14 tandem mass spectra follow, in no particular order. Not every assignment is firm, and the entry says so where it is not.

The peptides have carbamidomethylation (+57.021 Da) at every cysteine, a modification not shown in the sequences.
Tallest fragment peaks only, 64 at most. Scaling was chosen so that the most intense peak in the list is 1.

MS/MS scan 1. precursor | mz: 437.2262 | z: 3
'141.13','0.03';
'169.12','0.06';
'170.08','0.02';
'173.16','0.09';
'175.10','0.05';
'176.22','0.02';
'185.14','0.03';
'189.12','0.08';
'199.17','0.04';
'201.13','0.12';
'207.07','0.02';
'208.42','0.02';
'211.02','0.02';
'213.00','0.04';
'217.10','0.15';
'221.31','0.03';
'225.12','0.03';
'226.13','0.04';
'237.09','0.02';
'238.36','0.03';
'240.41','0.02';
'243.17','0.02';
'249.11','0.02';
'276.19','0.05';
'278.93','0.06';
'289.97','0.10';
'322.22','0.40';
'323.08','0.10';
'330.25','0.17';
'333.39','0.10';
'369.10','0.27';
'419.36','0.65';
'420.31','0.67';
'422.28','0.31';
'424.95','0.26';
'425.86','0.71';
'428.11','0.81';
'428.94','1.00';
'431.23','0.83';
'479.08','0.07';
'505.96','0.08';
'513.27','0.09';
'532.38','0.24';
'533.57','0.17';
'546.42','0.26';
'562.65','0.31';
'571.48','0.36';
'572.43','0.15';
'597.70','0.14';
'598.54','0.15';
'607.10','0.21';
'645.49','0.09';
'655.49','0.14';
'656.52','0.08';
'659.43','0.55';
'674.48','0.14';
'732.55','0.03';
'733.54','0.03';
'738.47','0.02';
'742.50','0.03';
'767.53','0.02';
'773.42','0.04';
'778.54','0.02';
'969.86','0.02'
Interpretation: PANASHSLYPPR
Probability: 0.98
What each peak is: 431.23 prec-H2O^3, 571.48 y10^2, 369.10 y3, 532.38 y4, 607.10 y11^2, 333.39 b7^2, 289.97 b6^2, 645.49 y5, 479.08 y8^2, 169.12 b2, 175.10 y1, 141.13 a2, 732.55 y6, 185.14 y3^2

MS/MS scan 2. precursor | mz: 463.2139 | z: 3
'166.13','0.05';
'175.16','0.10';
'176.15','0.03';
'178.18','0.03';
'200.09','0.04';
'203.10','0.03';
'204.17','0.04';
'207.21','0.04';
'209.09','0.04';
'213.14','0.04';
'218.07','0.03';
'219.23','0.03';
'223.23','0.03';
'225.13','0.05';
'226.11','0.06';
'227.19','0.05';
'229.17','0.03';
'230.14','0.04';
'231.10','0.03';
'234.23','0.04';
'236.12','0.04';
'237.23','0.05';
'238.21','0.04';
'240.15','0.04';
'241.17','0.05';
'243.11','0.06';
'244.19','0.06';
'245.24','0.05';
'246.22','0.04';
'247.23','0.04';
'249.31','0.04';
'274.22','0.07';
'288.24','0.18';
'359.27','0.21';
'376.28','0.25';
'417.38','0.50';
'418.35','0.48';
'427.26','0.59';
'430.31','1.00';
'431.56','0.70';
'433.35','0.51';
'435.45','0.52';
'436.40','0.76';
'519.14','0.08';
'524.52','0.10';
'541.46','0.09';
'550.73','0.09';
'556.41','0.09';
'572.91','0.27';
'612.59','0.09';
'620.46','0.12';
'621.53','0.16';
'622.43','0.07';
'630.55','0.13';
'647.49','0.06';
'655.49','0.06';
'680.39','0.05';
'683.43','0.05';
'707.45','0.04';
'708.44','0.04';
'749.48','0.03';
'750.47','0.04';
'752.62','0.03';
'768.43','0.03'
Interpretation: KN(+0.98)HEEEM(+15.99)NALR
Probability: 0.80
Not ruled out: KNHEEEM(+15.99)N(+0.98)ALR (0.10)
The doubt is over which residue is modified.
What each peak is (best match): 572.91 y9^2, 359.27 y3, 288.24 y2, 621.53 y10-H2O^2, 630.55 y10^2, 620.46 y5, 175.16 y1, 550.73 b9^2, 749.48 y6, 768.43 b6

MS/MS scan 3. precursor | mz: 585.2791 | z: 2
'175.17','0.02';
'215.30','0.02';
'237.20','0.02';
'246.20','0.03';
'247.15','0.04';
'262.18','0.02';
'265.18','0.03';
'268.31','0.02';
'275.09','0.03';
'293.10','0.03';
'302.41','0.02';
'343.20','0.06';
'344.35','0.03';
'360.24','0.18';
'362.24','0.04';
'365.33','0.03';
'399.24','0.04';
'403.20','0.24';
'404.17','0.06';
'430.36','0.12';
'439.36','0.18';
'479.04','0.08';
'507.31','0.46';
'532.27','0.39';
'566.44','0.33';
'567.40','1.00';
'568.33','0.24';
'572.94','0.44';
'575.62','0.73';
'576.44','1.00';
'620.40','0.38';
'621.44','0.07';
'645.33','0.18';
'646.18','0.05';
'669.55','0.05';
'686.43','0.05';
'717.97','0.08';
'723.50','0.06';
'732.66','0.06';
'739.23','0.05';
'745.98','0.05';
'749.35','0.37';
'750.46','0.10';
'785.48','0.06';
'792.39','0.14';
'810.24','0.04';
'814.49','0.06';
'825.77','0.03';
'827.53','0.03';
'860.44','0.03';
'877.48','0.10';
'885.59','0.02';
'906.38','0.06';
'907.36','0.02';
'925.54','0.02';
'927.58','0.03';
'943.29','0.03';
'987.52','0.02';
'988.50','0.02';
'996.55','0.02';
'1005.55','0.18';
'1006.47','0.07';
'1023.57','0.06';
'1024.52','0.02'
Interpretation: EYQELM(+15.99)NVK
Probability: 0.90
What each peak is: 576.44 prec-H2O^2, 507.31 y4, 532.27 b4-H2O, 620.40 y5, 749.35 y6, 403.20 b3-H2O, 1005.55 b8-H2O, 360.24 y3, 645.33 b5-H2O, 439.36 y7^2, 792.39 b6-H2O, 430.36 y7-H2O^2, 877.48 y7, 750.46 y6+i, 621.44 y5+i, 906.38 b7-H2O, 343.20 y3-NH3, 646.18 b5-H2O+i, 810.24 b6, 265.18 a2, 275.09 b2-H2O, 860.44 y7-NH3, 293.10 b2, 246.20 y2

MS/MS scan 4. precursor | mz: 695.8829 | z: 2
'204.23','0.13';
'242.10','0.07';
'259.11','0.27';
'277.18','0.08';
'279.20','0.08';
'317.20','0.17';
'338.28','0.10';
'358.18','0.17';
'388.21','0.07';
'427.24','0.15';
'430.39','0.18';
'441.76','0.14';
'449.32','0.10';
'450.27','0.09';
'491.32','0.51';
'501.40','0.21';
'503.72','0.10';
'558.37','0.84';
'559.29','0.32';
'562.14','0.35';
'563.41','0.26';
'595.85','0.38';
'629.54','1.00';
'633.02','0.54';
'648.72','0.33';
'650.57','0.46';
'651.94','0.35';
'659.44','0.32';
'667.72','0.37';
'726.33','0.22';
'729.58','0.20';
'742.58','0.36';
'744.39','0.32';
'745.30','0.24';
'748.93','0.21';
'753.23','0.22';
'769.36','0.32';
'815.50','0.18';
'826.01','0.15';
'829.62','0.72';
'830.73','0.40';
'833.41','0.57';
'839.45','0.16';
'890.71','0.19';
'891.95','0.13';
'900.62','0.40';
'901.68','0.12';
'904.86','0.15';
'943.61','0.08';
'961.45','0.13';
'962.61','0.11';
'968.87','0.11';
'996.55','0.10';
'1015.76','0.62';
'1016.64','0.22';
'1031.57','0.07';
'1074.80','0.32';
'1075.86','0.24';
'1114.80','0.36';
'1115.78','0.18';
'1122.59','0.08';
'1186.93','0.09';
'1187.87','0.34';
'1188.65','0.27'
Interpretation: (+42.01)-FSVDASLAGAIIGK
Probability: 0.80
What each peak is: 629.54 y7, 558.37 y6, 829.62 y9, 1015.76 y11, 833.41 b8, 491.32 b4, 900.62 y10, 830.73 y9+i, 1114.80 y12, 742.58 y8, 562.14 b5, 1187.87 b12, 559.29 y6+i, 744.39 b7-H2O, 1074.80 b11, 259.11 b2-H2O, 1075.86 b11+i, 1016.64 y11+i, 501.40 y5, 890.71 b9, 1115.78 y12+i, 430.39 y4, 815.50 b8-H2O, 317.20 y3, 358.18 b3-H2O, 204.23 y2, 961.45 b10, 901.68 y10+i, 943.61 b10-H2O, 277.18 b2

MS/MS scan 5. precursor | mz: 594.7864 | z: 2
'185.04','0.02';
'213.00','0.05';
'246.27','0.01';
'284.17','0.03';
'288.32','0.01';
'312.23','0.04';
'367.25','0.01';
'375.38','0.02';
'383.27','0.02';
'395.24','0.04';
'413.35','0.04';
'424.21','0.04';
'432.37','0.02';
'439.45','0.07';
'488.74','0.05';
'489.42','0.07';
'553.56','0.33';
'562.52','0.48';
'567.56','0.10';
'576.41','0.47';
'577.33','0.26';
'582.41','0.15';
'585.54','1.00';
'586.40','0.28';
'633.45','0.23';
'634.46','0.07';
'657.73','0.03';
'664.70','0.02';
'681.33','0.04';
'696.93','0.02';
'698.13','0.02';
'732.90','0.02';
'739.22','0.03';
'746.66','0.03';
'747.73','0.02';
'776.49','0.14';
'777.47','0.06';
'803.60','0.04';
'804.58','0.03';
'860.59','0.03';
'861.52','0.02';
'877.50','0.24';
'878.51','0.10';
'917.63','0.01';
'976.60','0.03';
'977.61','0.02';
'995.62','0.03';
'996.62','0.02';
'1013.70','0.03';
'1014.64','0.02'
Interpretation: (+26.02)-DAVTYTEHAR
Probability: 0.85
What each peak is: 585.54 prec-H2O^2, 576.41 b5, 877.50 y7, 776.49 y6, 878.51 y7+i, 439.45 y7^2, 777.47 y6+i, 312.23 b3, 395.24 b4-H2O, 413.35 b4, 976.60 y8, 284.17 a3, 860.59 y7-NH3, 977.61 y8+i, 383.27 y3, 861.52 y7-NH3+i, 246.27 y2

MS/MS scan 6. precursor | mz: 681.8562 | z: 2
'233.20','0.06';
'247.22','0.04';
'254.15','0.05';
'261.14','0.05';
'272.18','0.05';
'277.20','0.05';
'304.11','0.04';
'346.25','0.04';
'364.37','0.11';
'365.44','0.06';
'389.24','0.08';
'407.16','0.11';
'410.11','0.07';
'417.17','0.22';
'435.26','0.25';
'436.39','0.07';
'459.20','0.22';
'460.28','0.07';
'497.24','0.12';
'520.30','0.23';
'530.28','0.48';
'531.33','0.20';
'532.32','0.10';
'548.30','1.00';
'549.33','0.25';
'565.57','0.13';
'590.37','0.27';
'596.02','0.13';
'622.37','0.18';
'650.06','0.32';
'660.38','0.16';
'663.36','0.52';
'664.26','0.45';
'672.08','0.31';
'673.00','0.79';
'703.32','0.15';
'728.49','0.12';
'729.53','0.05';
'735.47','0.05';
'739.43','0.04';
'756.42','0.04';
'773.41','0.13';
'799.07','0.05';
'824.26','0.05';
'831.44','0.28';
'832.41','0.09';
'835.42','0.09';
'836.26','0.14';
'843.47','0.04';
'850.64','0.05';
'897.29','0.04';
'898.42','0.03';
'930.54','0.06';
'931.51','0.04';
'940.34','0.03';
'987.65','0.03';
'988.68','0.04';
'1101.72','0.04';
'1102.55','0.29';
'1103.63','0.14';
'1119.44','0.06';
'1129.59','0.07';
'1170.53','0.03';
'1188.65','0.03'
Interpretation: M(+15.99)LN(+0.98)GVQLGGTTVR
Probability: 0.95
What each peak is: 673.00 prec-H2O^2, 1102.55 y11, 831.44 y8, 590.37 y6, 459.20 y4-NH3, 660.38 b6, 703.32 y7, 1103.63 y11+i, 773.41 b7, 832.41 y8+i, 460.28 y4-NH3+i, 233.20 a2, 930.54 y9, 261.14 b2, 756.42 b7-NH3, 931.51 y9+i, 987.65 y10, 1170.53 b12-H2O, 1188.65 b12

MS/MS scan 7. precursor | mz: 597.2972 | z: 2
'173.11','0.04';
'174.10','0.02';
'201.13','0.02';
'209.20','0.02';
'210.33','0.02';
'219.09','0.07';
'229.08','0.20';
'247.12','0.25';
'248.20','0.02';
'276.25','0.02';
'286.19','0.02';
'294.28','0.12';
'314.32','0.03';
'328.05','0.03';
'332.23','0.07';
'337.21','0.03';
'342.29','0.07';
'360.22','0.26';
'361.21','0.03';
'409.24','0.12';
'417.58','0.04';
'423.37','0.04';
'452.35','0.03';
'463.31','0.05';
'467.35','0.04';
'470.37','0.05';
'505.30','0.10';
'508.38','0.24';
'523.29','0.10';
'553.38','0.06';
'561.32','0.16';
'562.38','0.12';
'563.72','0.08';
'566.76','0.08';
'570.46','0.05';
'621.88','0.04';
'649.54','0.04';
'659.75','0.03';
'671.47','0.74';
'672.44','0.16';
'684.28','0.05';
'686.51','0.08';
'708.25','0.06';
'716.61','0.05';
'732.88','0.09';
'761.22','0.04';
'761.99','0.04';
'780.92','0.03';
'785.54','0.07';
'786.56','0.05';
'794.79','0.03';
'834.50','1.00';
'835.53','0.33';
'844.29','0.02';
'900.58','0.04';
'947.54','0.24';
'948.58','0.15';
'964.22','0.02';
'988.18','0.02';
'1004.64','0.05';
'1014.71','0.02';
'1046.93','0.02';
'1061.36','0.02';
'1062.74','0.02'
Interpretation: (+42.01)-FGLYYVDFK
Probability: 0.85
What each peak is: 834.50 y6, 671.47 y5, 835.53 y6+i, 360.22 b3, 247.12 b2, 508.38 y4, 947.54 y7, 229.08 b2-H2O, 672.44 y5+i, 948.58 y7+i, 409.24 y3, 294.28 y2, 523.29 b4, 505.30 b4-H2O, 686.51 b5, 785.54 b6, 219.09 a2, 332.23 a3, 342.29 b3-H2O, 1004.64 y8, 900.58 b7, 361.21 b3+i, 276.25 y2-H2O

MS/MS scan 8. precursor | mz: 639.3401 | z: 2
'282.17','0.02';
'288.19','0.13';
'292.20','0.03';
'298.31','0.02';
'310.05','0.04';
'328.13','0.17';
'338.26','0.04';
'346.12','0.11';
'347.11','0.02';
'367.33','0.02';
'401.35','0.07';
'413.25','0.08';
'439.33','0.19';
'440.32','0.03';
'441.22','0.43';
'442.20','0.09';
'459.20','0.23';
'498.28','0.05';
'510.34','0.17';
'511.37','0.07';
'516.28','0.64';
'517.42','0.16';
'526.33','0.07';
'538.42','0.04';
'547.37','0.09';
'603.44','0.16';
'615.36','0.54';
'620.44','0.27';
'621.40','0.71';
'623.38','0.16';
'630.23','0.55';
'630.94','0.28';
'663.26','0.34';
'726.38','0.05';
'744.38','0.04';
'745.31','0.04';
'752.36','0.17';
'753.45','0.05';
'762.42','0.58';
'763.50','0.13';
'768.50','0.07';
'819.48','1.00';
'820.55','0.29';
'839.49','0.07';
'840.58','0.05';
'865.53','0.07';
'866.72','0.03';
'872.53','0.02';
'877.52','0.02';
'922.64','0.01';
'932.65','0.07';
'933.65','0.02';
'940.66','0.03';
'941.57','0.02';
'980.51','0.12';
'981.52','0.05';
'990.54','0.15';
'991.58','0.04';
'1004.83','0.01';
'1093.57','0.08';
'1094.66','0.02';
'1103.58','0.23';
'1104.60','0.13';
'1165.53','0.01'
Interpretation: (+27.99)-ESTLGFVDLLR
Probability: 0.65
Not ruled out: ES(+27.99)TLGFVDLLR (0.20)
The doubt is over which residue is modified.
What each peak is (best match): 819.48 y7, 516.28 y4, 762.42 y6, 630.23 prec-H2O^2, 615.36 y5, 441.22 b4-H2O, 663.26 b6, 820.55 y7+i, 1103.58 b10, 459.20 b4, 328.13 b3-H2O, 990.54 b9, 288.19 y2, 1104.60 b10+i, 763.50 y6+i, 346.12 b3, 442.20 b4-H2O+i, 401.35 y3, 932.65 y8, 991.58 b9+i, 933.65 y8+i

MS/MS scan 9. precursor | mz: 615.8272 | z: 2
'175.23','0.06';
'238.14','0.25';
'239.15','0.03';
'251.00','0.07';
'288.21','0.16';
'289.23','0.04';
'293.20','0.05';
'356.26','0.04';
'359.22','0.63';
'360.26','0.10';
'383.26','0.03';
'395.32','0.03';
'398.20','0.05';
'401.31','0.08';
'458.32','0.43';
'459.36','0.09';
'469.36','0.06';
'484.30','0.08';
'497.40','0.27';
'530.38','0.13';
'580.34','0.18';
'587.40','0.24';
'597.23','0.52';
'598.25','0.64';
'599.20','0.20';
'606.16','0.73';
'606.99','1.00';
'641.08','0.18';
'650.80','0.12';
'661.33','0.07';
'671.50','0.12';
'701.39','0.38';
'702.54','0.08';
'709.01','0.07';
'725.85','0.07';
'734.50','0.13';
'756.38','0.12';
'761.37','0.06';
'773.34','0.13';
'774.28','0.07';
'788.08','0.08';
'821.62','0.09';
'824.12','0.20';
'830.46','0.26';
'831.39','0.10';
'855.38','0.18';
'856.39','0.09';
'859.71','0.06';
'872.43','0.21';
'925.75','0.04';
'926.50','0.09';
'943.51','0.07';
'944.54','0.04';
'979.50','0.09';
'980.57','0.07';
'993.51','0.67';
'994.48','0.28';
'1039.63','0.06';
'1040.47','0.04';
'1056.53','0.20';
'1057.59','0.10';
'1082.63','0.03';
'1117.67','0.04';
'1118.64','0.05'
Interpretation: TQ(+0.98)QEREVALR
Probability: 0.65
Not ruled out: TQQ(+0.98)EREVALR (0.20); ETQLREDALR (0.05)
What each peak is (best match): 606.99 prec-H2O^2, 359.22 y3, 458.32 y4, 587.40 y5, 872.43 b7 or y7, 1056.53 b9, 855.38 b7-NH3, 288.21 y2, 773.34 b6, 756.38 b6-NH3, 1057.59 b9+i, 360.26 y3+i, 856.39 b7-NH3+i, 926.50 b8-NH3, 459.36 y4+i, 943.51 b8, 774.28 b6+i, 1039.63 b9-NH3, 175.23 y1, 1040.47 b9-NH3+i, 944.54 b8+i

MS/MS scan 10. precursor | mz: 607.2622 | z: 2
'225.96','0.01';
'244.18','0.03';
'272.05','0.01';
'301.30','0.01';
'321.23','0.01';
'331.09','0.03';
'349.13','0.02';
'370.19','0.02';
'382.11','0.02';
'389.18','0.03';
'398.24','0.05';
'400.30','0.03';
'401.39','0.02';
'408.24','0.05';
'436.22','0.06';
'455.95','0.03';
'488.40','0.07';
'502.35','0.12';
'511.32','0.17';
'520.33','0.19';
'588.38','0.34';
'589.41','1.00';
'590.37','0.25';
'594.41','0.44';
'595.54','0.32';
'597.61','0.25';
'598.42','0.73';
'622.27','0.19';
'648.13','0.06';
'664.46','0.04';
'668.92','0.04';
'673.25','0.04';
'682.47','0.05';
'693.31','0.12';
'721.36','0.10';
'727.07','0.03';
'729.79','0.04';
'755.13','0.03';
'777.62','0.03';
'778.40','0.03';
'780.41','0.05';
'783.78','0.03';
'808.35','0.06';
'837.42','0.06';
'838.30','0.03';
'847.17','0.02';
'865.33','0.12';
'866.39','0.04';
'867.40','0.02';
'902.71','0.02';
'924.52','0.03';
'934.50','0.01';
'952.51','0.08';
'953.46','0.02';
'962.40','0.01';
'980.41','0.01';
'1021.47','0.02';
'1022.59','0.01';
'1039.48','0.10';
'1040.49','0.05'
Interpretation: no peptide assigned

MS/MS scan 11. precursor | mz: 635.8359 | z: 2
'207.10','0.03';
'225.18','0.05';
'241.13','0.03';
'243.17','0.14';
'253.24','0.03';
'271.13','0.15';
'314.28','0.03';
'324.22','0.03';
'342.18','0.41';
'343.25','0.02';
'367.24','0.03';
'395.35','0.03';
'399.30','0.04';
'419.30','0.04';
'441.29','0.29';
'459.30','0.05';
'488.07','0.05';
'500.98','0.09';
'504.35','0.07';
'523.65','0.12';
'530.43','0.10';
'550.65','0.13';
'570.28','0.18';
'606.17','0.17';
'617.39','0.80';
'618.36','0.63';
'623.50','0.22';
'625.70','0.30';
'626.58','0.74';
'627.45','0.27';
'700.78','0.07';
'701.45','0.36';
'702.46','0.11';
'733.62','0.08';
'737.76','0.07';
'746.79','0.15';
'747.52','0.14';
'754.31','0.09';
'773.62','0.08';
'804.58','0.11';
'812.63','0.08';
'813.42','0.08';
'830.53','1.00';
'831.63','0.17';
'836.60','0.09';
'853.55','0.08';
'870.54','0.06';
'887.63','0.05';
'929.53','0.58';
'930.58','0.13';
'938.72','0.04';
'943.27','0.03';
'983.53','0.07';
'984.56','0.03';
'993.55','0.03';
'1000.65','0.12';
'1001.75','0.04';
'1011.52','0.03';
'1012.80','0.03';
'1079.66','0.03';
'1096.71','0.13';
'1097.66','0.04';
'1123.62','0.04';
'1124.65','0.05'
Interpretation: (+42.01)-DLAVEGNEIIR
Probability: 0.80
What each peak is: 830.53 y7, 626.58 prec-H2O^2, 929.53 y8, 342.18 b3, 701.45 y6, 441.29 b4, 570.28 b5, 831.63 y7+i, 271.13 b2, 243.17 a2, 930.58 y8+i, 1096.71 b10 or y10-NH3, 1000.65 y9, 702.46 y6+i, 530.43 y4, 500.98 y9^2, 870.54 b8, 1001.75 y9+i, 253.24 b2-H2O, 1079.66 b10-NH3, 324.22 b3-H2O

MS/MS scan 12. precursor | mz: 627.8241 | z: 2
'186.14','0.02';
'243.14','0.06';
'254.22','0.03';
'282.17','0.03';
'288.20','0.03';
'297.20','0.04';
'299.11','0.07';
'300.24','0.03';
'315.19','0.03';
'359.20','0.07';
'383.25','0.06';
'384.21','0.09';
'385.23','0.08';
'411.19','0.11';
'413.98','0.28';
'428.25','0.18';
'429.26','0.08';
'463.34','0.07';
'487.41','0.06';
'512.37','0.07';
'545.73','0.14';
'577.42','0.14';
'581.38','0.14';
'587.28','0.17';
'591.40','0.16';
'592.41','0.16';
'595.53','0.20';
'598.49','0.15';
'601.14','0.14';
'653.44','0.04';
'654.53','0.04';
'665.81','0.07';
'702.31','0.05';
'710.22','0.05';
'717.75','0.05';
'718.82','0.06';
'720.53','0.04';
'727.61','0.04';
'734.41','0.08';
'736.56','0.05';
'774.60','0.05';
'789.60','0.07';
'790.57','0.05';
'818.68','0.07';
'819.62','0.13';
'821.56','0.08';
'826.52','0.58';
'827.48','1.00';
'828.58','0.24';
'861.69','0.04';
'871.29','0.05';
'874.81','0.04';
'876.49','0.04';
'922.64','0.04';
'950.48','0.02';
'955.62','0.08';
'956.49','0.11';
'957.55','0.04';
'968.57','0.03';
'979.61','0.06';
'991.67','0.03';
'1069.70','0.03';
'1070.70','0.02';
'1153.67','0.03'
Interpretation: ANLEPQ(+0.98)NQALR
Probability: 0.75
Not ruled out: ANLEPQN(+0.98)QALR (0.15)
The doubt is over which residue is modified.
What each peak is (best match): 827.48 y7, 828.58 y7+i, 428.25 b4, 411.19 b4-NH3, 956.49 y8, 299.11 b3, 359.20 y3, 487.41 y4, 957.55 y8+i, 282.17 b3-NH3, 288.20 y2, 1069.70 y9, 186.14 b2, 950.48 b9-NH3, 1070.70 y9+i

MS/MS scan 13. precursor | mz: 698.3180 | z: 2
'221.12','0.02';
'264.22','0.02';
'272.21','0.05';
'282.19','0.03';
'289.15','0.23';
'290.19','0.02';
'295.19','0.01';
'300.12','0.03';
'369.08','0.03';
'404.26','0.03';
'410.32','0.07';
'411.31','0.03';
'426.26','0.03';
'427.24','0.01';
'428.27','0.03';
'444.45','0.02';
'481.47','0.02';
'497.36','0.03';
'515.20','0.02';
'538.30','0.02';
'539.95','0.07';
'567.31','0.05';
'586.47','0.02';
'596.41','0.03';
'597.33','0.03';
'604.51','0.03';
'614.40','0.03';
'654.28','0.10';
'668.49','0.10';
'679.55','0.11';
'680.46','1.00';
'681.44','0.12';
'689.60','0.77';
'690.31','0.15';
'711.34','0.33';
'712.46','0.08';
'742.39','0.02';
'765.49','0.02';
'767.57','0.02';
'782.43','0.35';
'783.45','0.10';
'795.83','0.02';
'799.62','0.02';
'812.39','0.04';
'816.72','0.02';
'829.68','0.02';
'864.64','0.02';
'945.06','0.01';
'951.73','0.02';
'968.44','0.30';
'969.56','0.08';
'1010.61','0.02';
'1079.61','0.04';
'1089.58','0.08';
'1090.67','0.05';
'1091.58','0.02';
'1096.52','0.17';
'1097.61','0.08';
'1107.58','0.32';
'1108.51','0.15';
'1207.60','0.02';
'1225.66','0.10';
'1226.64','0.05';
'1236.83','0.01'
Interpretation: (+42.01)-KEQWAGSYDNR
Probability: 0.90
What each peak is: 689.60 prec-H2O^2, 782.43 y7, 711.34 y6, 1107.58 b9, 968.44 y8, 289.15 y2, 1096.52 y9, 1108.51 b9+i, 1225.66 y10, 783.45 y7+i, 654.28 y5, 969.56 y8+i, 1097.61 y9+i, 712.46 y6+i, 1089.58 b9-H2O, 539.95 y9-H2O^2, 410.32 b3-H2O, 1226.64 y10+i, 567.31 y4, 1090.67 b9-H2O+i, 812.39 b7-NH3, 614.40 b4, 282.19 b2-H2O, 428.27 b3, 300.12 b2, 597.33 b4-NH3, 596.41 b4-H2O, 404.26 y3, 742.39 b6

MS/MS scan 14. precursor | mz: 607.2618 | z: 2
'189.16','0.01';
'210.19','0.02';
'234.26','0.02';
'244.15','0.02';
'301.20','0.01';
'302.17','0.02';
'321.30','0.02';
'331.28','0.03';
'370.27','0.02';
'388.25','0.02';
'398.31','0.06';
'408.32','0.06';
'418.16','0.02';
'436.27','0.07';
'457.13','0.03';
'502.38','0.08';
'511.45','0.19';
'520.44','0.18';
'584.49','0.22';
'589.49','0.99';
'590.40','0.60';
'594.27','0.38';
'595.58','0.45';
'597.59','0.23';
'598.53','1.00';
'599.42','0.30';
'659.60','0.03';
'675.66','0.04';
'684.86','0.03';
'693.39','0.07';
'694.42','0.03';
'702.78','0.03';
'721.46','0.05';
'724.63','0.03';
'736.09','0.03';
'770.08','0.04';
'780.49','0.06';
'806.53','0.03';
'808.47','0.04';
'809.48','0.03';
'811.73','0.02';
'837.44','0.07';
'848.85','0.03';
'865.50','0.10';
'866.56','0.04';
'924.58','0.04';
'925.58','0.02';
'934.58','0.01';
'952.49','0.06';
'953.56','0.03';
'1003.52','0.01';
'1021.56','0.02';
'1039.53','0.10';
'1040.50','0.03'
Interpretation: SSSSGS(+27.99)VGESSSK
Probability: 0.80
Not ruled out: SSSS(+27.99)GSVGESSSK (0.05)
The doubt is over which residue is modified.
What each peak is (best match): 598.53 prec-H2O^2, 594.27 y6, 511.45 y11-H2O^2, 520.44 y11^2, 865.50 y9, 1039.53 y11, 693.39 y7, 408.32 y4, 808.47 y8, 866.56 y9+i, 331.28 b4-H2O, 1040.50 y11+i, 806.53 b9, 694.42 y7+i, 388.25 b5-H2O, 244.15 b3-H2O, 1021.56 y11-H2O

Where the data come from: Taxonomy: Arabidopsis thaliana. Enzymatic digestion was performed using trypsin. Instrument = LTQ Orbitrap Velos. The fragment scans are low resolution (about ±0.5 m/z).